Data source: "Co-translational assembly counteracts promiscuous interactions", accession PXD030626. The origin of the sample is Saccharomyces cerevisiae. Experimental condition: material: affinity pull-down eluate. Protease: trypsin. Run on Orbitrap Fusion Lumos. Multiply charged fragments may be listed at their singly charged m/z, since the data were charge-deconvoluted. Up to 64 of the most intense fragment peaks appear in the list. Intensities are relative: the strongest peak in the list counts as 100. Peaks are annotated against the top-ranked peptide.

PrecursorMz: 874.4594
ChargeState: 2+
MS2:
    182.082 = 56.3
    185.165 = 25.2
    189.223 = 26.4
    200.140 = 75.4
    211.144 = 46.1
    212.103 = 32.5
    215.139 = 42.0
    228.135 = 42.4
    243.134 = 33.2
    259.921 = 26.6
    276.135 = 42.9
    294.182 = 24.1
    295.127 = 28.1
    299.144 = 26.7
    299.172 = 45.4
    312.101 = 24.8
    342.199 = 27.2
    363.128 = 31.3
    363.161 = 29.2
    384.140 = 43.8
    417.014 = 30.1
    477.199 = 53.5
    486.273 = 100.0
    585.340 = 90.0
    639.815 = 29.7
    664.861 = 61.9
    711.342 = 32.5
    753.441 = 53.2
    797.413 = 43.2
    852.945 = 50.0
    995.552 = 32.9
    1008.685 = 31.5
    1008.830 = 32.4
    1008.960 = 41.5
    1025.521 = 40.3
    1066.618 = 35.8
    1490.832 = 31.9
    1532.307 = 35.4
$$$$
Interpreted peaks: y1 +Y 182.082; y3 +SD 384.140; b2 +NI 228.135; b3 +A 299.172; b8 797.413; b10 +VE 1025.521; a2 200.140
Assignment: NIAEAQGIVELLLSDY (confidence 0.90)
Mods: none
Matched intensity: 22%
Protein: Coatomer subunit epsilon (SEC28, P40509)
Species: Saccharomyces cerevisiae
Precursor neutral mass: 1746.904 Da
Specificity: one end was not made by the enzyme
Order taken from the database: N1-I2, E4-I8, V9-E10, S14-D15